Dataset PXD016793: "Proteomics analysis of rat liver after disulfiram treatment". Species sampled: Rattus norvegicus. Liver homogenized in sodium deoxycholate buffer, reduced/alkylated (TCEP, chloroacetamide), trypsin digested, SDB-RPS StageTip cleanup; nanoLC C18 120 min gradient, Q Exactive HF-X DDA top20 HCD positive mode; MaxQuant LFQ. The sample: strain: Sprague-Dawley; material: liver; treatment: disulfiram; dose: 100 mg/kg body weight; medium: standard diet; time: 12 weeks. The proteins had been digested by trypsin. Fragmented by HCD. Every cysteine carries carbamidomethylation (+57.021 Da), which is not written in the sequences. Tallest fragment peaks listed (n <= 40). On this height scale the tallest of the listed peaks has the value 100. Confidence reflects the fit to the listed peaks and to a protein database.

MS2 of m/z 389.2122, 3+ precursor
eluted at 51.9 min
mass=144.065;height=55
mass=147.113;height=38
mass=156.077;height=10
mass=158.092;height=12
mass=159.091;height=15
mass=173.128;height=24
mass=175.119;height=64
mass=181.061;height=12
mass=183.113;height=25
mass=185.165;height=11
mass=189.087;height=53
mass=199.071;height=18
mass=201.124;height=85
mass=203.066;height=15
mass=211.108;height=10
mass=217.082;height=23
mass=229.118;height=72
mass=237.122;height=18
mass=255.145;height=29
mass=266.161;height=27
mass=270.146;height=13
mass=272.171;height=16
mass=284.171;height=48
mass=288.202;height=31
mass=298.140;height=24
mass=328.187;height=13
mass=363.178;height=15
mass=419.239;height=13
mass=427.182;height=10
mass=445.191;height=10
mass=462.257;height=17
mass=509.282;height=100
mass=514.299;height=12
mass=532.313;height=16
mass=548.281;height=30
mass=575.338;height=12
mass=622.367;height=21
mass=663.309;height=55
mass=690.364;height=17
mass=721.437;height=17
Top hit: DTVEVLPQHK
Confidence in the match: 0.99
Modifications: none
Molecular formula: C51H84N14O17
Theoretical neutral mass: 1164.6139 Da
Bond coverage: 6 of 9
From protein: Acyl-CoA dehydrogenase family member 11 (Acad11, B3DMA2)
Protein positions: 8-17
Measured neutral mass: 1164.615 Da
Residues whose order the peaks leave open: D1-T2, V3-E4, P7-Q8
Peaks accounted for: 147.113 = y1; 189.087 = a2; 199.071 = b2-H2O; 217.082 = b2; 255.145 = y4²⁺; 266.161 = y2-H2O; 284.171 = y2; 298.140 = b3-H2O; 328.187 = int. VEV; 363.178 = int. PQH; 427.182 = b4-H2O; 445.191 = b4; 509.282 = y4; 622.367 = y5; 721.437 = y6